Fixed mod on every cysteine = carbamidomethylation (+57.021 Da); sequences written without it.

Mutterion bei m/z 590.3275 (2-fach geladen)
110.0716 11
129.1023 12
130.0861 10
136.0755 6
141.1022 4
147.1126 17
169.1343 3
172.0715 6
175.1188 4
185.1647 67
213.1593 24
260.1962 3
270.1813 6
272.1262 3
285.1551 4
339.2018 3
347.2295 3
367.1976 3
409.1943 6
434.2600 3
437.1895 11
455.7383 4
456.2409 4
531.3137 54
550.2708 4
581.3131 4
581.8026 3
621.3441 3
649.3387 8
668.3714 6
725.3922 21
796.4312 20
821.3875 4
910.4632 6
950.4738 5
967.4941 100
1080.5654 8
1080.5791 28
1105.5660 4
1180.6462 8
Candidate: VLGNAGHPSSLK
Estimated confidence: firm, 99%
PTMs: none | Formula: C51H86N16O16 | Calculated mass: 1178.6408 Da | Mass error: -0.3 ppm | Matched intensity: 85% | Bond coverage: 11 of 11 | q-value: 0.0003 | Protein: Vitellogenin 2 (vtg2, Q1MTC4) | Protein's organism: Danio rerio | Precursor neutral mass: 1178.640 Da | Residues the ladder does not order: none
Fragment matches:
110.0716,imm(H)
129.1023,y1-H2O
130.0861,y1-NH3
147.1126,y1
172.0715,int GN
185.1647,a2
213.1593,b2
260.1962,y2
270.1813,b3
272.1262,int PSS
285.1551,int LGN
347.2295,y3
367.1976,b4-NH3
434.2600,y4
455.7383,y9²⁺
456.2409,y9²⁺ iso1
531.3137,y5
621.3441,a7
649.3387,b7
668.3714,y6
725.3922,y7
796.4312,y8
950.4738,y10-NH3
967.4941,y10
1080.5791,y11

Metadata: This one is from Danio rerio. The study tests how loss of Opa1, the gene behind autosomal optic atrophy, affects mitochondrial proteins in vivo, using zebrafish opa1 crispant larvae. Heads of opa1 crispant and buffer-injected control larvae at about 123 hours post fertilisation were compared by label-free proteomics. Sample details: material: larval heads. The protease here was trypsin. Analysis was carried out on Q Exactive. Peaks come from MaxQuant's processed lists, in which most multiply charged fragments are given as 1+.